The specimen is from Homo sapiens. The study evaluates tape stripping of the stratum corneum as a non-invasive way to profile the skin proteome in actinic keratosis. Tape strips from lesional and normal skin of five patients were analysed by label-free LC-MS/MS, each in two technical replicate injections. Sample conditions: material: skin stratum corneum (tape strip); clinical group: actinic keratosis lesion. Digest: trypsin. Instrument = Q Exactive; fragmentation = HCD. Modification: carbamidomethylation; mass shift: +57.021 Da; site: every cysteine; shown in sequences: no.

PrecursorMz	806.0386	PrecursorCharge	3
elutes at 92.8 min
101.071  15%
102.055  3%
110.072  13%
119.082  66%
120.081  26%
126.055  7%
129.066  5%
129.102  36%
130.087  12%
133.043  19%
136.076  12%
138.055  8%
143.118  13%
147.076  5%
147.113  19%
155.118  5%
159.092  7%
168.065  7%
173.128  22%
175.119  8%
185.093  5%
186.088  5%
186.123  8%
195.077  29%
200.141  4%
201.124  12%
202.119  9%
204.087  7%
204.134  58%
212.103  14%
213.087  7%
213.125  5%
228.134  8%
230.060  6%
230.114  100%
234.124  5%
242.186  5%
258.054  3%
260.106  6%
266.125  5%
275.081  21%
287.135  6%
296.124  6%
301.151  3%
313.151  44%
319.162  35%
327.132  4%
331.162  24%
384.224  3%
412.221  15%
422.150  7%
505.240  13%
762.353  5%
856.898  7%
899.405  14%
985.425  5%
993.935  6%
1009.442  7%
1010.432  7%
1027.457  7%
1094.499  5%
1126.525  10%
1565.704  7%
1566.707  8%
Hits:
1. TQTVCNFTD[-18.0106]GALVQHQEWDGK	0.70
2. TQTVCNFT[-18.0106]DGALVQHQEWDGK	0.15
Positional isomers that this scan does not fully resolve.
Precursor neutral mass: 2415.094 Da
Identified fragments for the first candidate:
imm. Q 101.071
imm. E 102.055
imm. H 110.072
imm. F 120.081
internal GA 129.066
y1-H2O 129.102
y1-NH3 130.087
imm. C(cam) 133.043
y1 147.113
imm. W 159.092
internal TV-CO 173.128
y2-H2O 186.123
internal VQ-CO 200.141
internal TV 201.124
a2 202.119
y2 204.134
b2-H2O 212.103
b2-NH3 213.087
internal VQ 228.134
b2 230.114
internal VC 260.106
internal QH 266.125
internal CN 275.081
y3-H2O 301.151
b3-H2O 313.151
y3 319.162
internal TD[-18.0106]GA 327.132
b3 331.162
b4-H2O 412.221
internal CNF 422.150
y4 505.240
y15++ 856.898
y7 899.405
y17-NH3++ 985.425
y17++ 993.935
y8-H2O 1009.442
y8-NH3 1010.432
y8 1027.457
y9 1126.525